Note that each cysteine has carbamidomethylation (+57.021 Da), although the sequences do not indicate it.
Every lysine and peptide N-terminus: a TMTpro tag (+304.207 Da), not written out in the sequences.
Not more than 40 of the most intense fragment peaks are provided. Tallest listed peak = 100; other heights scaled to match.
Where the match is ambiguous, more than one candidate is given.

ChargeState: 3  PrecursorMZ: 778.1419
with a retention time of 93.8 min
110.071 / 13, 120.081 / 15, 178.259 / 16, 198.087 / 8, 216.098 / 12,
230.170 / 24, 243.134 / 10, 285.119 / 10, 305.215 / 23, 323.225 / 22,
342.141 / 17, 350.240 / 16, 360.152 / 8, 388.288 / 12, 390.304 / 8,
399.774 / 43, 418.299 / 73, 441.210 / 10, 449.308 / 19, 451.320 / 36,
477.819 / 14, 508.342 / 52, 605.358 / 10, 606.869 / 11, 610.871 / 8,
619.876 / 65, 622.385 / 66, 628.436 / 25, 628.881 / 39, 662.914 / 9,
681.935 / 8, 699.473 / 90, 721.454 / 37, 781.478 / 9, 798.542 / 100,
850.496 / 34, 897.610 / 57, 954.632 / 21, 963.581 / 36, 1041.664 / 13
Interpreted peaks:
y1 +K	451.320
y2 +G	508.342
y3 +N	622.385
y4 +V	721.454
y5 +E	850.496
y6 +I	963.581
b1 +L	418.299
b3 +PL	628.436
b4 +A	699.473
b5 +V	798.542
b6 +V	897.610
b7 +G	954.632
b8 +S	1041.664
y3-NH3	605.358
a1	390.304
internal-NT-H2O	198.087
internal-NT	216.098
internal-IE	243.134
internal-GSNT	360.152
tag ion	305.215
Proposed peptide: LPLAVVGSNTIIEVNGK, confident, 99%
Modified residues: only the fixed ones
Calculated monoisotopic mass: 2331.4023 Da
Source protein: Septin-7 (Septin7, O55131)
Location: 243-259
Taxon: Mus musculus
Neutral mass: 2331.404 Da
Stretches of unproven order: P2-L3, N9-I11

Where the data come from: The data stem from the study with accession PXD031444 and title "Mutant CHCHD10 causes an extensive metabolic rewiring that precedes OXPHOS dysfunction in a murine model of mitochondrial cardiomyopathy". Species: Mus musculus. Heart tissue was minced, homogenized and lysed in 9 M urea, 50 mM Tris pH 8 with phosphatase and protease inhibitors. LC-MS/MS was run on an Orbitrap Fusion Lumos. Sample conditions: material: heart. Protein cleavage by trypsin. Note that the data were acquired on Orbitrap Fusion Lumos with HCD fragmentation.